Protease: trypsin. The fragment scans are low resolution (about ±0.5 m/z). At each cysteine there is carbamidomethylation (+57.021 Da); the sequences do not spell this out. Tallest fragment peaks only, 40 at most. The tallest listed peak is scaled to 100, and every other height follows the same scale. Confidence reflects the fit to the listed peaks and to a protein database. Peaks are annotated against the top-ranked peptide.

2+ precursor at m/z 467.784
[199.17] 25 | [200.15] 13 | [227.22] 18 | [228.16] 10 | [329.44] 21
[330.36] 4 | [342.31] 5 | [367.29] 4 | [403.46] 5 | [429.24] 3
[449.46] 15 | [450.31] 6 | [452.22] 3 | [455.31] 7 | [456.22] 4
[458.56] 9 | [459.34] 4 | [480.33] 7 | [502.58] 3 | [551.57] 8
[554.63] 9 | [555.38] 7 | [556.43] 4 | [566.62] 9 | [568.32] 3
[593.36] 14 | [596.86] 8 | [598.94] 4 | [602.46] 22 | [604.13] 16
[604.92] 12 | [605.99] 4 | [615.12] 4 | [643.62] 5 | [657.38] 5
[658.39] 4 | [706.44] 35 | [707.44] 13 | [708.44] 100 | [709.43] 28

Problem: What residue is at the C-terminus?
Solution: K = lysine.

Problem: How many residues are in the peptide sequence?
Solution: The peptide has 8 residues.

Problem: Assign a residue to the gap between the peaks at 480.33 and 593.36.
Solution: Gap 113.03: leucine or isoleucine (L/I), residue mass 113.08.

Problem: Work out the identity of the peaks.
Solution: {"367.29": "y3", "480.33": "y4", "593.36": "y5", "708.44": "y6", "227.22": "b2", "342.31": "b3", "455.31": "b4", "568.32": "b5", "199.17": "a2", "709.43": "y6 iso1"}

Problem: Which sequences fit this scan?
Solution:
- LIDLIYGK [99%]

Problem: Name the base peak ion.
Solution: Peak m/z 708.44 -> y6: the last 6 residues (DLIYGK), charge 1+.

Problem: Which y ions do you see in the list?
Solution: y3, y4, y5 and y6.

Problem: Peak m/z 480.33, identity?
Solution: Identity of m/z 480.33: y4 - the last 4 residues (IYGK), charge 1+.

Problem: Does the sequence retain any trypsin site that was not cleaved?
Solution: The peptide contains none.